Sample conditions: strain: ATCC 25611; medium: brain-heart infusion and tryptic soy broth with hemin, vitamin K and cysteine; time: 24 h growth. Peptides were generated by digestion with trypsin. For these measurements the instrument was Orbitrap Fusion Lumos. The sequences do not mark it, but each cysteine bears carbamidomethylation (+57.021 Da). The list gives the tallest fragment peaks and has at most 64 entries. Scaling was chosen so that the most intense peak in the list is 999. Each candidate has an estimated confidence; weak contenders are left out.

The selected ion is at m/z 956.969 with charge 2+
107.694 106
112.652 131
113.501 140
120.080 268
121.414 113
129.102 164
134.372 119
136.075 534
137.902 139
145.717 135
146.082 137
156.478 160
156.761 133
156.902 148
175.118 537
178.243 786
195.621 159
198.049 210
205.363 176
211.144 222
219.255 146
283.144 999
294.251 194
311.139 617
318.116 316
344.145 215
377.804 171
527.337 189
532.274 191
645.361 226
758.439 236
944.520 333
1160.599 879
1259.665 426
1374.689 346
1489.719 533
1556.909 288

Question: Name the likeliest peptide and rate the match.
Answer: YFLDDVSEWILELDR
Conf.: 99%

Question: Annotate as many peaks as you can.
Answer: imm. F 120.080, imm. Y 136.075, y1 175.118, a2 283.144, b2 311.139, internal LDD 344.145, y4 532.274, y5 645.361, y6 758.439, y7 944.520, y9 1160.599, y10 1259.665, y11 1374.689, y12 1489.719

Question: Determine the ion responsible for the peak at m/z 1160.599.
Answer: mz=1160.599; ion=y9; description=the last 9 residues (SEWILELDR), charge 1+

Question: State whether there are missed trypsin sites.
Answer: Zero.

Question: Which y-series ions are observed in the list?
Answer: y1, y4, y5, y6, y7, y9, y10, y11 and y12.